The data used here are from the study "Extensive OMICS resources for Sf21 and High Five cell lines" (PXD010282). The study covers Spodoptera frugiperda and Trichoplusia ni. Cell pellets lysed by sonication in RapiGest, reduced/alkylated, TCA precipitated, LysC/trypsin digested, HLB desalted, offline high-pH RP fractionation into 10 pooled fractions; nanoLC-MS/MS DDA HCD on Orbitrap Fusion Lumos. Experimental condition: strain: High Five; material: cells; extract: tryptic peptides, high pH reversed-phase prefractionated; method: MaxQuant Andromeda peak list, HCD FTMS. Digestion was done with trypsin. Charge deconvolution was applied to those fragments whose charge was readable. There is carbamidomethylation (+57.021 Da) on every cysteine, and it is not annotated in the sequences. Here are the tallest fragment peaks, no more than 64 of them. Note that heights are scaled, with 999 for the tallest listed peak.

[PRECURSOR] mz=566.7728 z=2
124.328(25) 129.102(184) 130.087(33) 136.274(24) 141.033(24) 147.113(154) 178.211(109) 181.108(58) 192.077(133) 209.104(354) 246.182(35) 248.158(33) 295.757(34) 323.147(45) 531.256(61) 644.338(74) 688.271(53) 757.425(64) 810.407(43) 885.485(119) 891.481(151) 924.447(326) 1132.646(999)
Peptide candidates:
- AHNYSDAQVK (prob. 0.99)
Mods: none | Precursor error: +0.1 ppm | Cleavages seen: 6 of 9 | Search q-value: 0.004 | Observed mass: 1131.531 Da | Residues the ladder does not order: Y4-D6, A7-Q8
Fragment ions:
124.328(25) [?] 129.102(184) [y1-H2O] 130.087(33) [y1-NH3] 136.274(24) [?] 141.033(24) [?] 147.113(154) [y1] 178.211(109) [?] 181.108(58) [a2] 192.077(133) [?] 209.104(354) [b2] 246.182(35) [y2] 248.158(33) [?] 295.757(34) [?] 323.147(45) [b3] 531.256(61) [y9++] 644.338(74) [?] 688.271(53) [b6] 757.425(64) [?] 810.407(43) [y7] 885.485(119) [?] 891.481(151) [?] 924.447(326) [y8] 1132.646(999) [?]